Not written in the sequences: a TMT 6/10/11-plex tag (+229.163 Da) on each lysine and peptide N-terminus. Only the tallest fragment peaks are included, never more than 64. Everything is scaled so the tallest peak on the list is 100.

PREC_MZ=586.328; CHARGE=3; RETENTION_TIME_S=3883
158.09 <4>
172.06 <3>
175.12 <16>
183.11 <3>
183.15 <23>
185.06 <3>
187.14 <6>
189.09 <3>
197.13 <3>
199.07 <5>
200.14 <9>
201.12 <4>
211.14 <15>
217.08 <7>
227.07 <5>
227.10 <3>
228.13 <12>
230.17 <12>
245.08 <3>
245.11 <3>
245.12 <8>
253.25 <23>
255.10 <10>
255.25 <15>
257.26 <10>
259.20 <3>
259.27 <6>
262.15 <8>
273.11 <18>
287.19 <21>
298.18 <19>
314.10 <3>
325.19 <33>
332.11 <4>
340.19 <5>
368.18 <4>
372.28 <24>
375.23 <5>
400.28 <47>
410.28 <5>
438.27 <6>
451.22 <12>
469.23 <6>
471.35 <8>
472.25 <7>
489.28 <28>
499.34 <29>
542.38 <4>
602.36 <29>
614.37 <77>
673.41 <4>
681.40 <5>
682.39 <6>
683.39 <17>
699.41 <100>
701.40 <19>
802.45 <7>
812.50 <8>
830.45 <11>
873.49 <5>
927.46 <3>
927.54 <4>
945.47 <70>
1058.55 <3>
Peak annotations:
y1 +R	175.12
y2 +S	262.15
y3 +I	375.23
y4 +N	489.28
y5 +L	602.36
y6 +P	699.41
y7 +L	812.50
b1 +G	287.19
b2 +I	400.28
b3 +V	499.34
b4 +D	614.37
b5 +S	701.40
b6 +E	830.45
b7 +D	945.47
b8 +L	1058.55
y1-NH3	158.09
y2-NH3	245.12
y4-NH3	472.25
y6-H2O	681.40
y6-NH3	682.39
b5-H2O	683.39
b7-H2O	927.46
a1	259.20
a2	372.28
a3	471.35
a5	673.41
a6	802.45
internal-IS-H2O	183.11
internal-LP-CO	183.15
internal-SE-CO	189.09
internal-SE-H2O	199.07
internal-LN-CO	200.14
internal-IS	201.12
internal-LP	211.14
internal-SE	217.08
internal-ED-H2O	227.07
internal-LN	228.13
internal-ED	245.08
internal-DSE-H2O	314.10
internal-PLN	325.19
internal-DSE	332.11
internal-LPLN	438.27
tag ion	230.17
Candidates:
1. GIVDSEDLPLNISR, high
Mods: only the fixed ones
Chemical formula: C73[13C]4H130N19[15N]O26
Calculated mass: 1755.9570 Da
Cleavages seen: 13 of 13
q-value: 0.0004
Measured neutral mass: 1755.962 Da

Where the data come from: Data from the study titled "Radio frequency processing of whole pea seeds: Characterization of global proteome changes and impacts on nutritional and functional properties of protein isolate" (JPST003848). Biological source: Lathyrus oleraceus subsp. oleraceus. Recorded for this sample: material: seed protein isolate. Protein cleavage by trypsin. The instrument in this experiment was Q Exactive.